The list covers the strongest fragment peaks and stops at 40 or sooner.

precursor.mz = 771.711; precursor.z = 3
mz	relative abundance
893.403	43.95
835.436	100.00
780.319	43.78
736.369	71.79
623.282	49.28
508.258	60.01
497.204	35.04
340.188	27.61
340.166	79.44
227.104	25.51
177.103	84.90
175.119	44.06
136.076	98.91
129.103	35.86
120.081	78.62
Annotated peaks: 120.081 imm(F) | 136.076 imm(Y) | 175.119 y1 | 177.103 a1 | 227.104 int PE | 340.166 a2 | 340.188 int PEL | 497.204 b3 | 508.258 y4 | 623.282 y5 | 736.369 y6 | 780.319 b6 | 835.436 y7 | 893.403 b7
Interpretation: [+57.0215]-FYEGPELVADSNVVLDTTMR
Reliability: possible, 40%
Other contenders: n/a

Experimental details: Sample: Equus caballus. Conditions of this sample: material: synovial fluid; extract: ProteoMiner depleted. Proteolysis was carried out with trypsin. The experiment used Q Exactive as its mass spectrometer.